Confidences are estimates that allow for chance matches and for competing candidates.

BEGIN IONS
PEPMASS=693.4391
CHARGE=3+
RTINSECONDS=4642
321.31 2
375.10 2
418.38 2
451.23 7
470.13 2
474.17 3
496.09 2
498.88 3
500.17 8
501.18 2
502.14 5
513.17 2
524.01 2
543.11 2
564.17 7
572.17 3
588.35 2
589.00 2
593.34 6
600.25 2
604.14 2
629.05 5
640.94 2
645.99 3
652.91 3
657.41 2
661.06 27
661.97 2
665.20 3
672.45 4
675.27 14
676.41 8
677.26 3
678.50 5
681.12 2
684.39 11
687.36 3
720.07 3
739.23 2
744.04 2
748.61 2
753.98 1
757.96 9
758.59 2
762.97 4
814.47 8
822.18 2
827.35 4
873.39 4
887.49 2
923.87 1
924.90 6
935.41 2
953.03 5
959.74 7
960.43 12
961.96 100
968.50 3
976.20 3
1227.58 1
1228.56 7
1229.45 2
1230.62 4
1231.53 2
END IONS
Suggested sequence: (tmtpro)-SLSTELFK(tmtpro)LK(tmtpro)
Reliability: 0.50
Runners-up: (tmtpro)-SLSTELFK(tmtpro)IK(tmtpro), probability 0.50
I/L variants: identical fragment masses.
Observed mass: 2077.295 Da
Assigned peaks (best match): y1 = 451.23, y3^2+ = 498.88, y5^2+ = 629.05, b4-H2O = 675.27, y6-H2O^2+ = 684.39, y7^2+ = 744.04, b8^2+ = 757.96, b9^2+ = 814.47

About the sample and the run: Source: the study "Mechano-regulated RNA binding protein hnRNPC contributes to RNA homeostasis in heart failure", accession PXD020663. The biological source of the sample is Homo sapiens. The study asks how extracellular matrix remodelling in heart failure changes the RNA-binding protein hnRNPC, its localisation to the sarcomeric Z-disk, and alternative splicing. The proteomics part uses hnRNPC immunoprecipitation and TMT-labelled quantitative proteomics. Cleavage enzyme: trypsin. Fragmentation: CID; instrument: Orbitrap Fusion Lumos. Fragments were measured at unit resolution, so match them within 0.5 m/z.